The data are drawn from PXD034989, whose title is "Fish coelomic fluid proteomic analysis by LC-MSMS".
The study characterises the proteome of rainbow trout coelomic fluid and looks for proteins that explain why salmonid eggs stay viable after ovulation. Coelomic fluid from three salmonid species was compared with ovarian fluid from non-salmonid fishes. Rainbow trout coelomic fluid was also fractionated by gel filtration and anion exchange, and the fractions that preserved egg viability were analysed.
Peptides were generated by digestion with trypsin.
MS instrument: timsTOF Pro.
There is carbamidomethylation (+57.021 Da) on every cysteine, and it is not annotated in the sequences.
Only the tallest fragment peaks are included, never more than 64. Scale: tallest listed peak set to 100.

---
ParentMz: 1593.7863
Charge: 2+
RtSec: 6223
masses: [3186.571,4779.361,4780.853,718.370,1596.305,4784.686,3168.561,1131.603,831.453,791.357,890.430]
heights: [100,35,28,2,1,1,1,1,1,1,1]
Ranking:
1. IFEGSDAAVQLQGFYEEVASTLLSEVDLR, uncertain, 60%
2. another sequence or form, uncertain, 40%
Peak labels:
precursor: 3186.571
y6: 718.370
y7: 831.453
b8: 791.357
b9: 890.430